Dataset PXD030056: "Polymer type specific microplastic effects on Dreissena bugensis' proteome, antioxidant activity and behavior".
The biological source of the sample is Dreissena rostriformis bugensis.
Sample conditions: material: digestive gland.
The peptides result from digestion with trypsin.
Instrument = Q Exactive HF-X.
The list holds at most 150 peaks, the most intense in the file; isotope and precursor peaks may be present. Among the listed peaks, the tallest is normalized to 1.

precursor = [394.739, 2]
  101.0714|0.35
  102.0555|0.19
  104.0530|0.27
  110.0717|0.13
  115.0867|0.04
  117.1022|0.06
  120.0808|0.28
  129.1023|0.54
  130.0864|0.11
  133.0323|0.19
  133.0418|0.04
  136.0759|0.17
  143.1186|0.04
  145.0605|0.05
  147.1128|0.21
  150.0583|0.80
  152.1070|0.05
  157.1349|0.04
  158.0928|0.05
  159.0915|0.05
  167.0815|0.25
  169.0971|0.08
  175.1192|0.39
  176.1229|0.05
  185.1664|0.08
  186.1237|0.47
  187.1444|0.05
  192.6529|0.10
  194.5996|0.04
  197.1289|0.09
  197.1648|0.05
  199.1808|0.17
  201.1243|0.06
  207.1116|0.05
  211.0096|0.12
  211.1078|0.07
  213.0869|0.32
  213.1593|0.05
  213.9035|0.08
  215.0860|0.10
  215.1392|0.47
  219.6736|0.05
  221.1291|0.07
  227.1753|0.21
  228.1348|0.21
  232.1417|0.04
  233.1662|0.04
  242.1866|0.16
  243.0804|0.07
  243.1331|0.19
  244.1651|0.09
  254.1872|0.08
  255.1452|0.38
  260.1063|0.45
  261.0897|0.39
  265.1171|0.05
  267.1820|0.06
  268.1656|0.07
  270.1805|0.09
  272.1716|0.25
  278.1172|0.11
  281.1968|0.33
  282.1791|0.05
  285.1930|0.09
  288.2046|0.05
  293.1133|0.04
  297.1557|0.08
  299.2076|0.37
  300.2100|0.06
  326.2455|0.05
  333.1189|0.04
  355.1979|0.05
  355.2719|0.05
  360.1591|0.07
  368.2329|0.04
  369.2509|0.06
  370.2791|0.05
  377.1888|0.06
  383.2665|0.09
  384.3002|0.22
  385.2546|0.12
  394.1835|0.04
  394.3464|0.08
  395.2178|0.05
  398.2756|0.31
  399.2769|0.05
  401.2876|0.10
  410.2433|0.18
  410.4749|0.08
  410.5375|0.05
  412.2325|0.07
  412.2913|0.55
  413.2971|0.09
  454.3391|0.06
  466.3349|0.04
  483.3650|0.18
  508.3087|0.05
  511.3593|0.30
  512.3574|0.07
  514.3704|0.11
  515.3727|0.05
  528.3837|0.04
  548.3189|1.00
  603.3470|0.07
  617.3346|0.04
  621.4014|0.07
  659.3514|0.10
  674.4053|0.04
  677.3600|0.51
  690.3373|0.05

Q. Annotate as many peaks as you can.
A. y1 +M (150.06), y2 +Q (278.12), y3 +V (377.19), y5 +II (603.35), b2 +GK (186.12), b3 +I (299.21), b4 +I (412.29), b5 +V (511.36), y2-H2O (260.11), y2-NH3 (261.09), y3-NH3 (360.16), b2-NH3 (169.10), b3-H2O (281.20), b3-NH3 (282.18), a5 (483.37), internal-IIV (326.25), internal-KII (355.27), internal-KIIV (454.34), imm. Q (101.07), imm. M (104.05), b3 13C (300.21), b4 13C (413.30)

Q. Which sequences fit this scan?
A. GKIIVQM - high

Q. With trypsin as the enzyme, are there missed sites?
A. 1 left uncut: after K2.